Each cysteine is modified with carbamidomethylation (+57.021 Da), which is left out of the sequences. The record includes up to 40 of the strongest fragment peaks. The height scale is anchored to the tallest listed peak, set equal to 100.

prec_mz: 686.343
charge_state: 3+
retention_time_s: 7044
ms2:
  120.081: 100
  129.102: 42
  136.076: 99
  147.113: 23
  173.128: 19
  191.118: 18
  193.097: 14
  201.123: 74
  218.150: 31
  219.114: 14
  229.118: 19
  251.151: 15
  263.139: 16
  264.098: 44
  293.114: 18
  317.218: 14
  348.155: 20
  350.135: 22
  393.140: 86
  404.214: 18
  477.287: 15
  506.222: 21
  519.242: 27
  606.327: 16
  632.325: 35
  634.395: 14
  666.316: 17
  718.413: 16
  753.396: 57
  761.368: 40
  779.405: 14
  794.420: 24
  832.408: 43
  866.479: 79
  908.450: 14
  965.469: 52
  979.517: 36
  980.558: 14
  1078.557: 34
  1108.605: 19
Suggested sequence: DLTQAHLEGIFAELDAN(deam)AK - 98%
Modifications: deamidation on N17
Intensity explained: 50%
Bond coverage: 13 of 18
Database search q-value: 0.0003
Taxon: Helicobacter cinaedi
Precursor neutral mass: 2056.007 Da
Fragment assignments:
| m/z | ion |
|---|---|
| 147.113 | y1 |
| 218.150 | y2 |
| 404.214 | y4 |
| 519.242 | y5 |
| 632.325 | y6 |
| 761.368 | y7 |
| 832.408 | y8 |
| 229.118 | b2 |
| 666.316 | b6 |
| 779.405 | b7 |
| 908.450 | b8 |
| 965.469 | b9 |
| 1078.557 | b10 |
| 129.102 | y1-18 |
| 201.123 | a2 |
| 191.118 | internal FA-28 |
| 219.114 | internal FA |
| 251.151 | internal HL |
| 348.155 | internal FAE |
| 120.081 | Imm-F |

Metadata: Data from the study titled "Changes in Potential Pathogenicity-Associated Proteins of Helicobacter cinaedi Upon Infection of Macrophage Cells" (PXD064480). The sample originates from Helicobacter cinaedi CCUG 18818 = ATCC BAA-847. The sample: strain: ATCC BAA-847. Digested with trypsin. Analysis was carried out on Q Exactive HF.